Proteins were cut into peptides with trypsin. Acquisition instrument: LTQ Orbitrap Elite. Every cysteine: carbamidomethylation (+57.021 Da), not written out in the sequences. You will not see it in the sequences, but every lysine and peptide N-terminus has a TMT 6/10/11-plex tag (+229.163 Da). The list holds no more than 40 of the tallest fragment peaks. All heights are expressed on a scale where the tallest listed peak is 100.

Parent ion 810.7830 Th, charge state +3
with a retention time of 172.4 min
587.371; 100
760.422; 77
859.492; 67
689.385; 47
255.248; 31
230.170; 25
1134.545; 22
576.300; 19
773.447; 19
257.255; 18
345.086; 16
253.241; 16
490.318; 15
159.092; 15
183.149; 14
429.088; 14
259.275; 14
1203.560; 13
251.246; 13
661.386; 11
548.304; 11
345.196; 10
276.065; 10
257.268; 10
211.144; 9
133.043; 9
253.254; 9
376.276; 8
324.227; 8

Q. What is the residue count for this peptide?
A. 17 residues.

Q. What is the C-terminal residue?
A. Lysine (K).

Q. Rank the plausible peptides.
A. SCVLAVCDSPLLIWPNK
Assignment confidence: 99%
Also possible: none in contention

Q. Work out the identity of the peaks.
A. 376.276 -> y1 +K | 490.318 -> y2 +N | 587.371 -> y3 +P | 773.447 -> y4 +W | 576.300 -> b3 +SCV | 689.385 -> b4 +L | 760.422 -> b5 +A | 859.492 -> b6 +V | 1134.545 -> b8 +CD | 1203.560 -> b9-18 | 548.304 -> a3 | 661.386 -> a4 | 183.149 -> PL-28 internal | 211.144 -> PL internal | 276.065 -> CD internal | 324.227 -> PLL internal | 133.043 -> immonium C(cam) | 159.092 -> immonium W | 230.170 -> whole tag

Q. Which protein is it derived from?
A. Ufm1-specific protease 2 (A0A3Q2CUA6), residues 51 to 67.

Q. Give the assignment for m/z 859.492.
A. m/z 859.492 is labelled b6, which refers to the first 6 residues (SCVLAV), charge 1+.

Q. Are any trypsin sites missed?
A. There are none.